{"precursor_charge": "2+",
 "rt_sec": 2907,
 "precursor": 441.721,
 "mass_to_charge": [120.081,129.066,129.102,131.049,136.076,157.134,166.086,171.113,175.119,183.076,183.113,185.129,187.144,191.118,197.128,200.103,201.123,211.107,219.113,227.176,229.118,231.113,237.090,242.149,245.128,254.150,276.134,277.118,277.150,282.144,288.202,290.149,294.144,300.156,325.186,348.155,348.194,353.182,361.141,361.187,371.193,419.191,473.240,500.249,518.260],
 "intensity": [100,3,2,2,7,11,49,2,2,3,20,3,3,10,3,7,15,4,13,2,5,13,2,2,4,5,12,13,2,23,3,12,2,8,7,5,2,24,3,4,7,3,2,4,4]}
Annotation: 120.081 immonium F | 166.086 y1 | 171.113 internal-VA | 191.118 internal-AF-28 | 200.103 internal-AQ | 201.123 a2 | 211.107 b2-18 | 219.113 internal-AF | 229.118 b2 | 242.149 internal-VAA | 276.134 y2-18 | 277.118 y2-17 | 282.144 b3-18 | 290.149 internal-AAF | 294.144 y2 | 300.156 b3 | 348.155 y3-17 | 353.182 b4-18 | 361.187 internal-AAFA | 371.193 b4 | 500.249 b5-18 | 518.260 b5
Assignment: EVAAFAQF
Certainty: very strong, 99%
Other candidates: none close
Modifications: none
Chemical formula: C42H59N9O12
Monoisotopic mass: 881.4283 Da
Intensity explained: 75%
Bond coverage: 6 of 7
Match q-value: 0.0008
Cleavage: one end was not made by the enzyme

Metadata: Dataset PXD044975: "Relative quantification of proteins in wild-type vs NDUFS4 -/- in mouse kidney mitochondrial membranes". The sample material stems from Mus musculus. Conditions of this sample: material: kidney mitochondrial membranes; genotype: Ndufs4 knockout (-/-); health: Leigh syndrome model; time: age 4-5 weeks. The protease here was trypsin. Acquisition details: instrument Q Exactive HF, fragmentation HCD.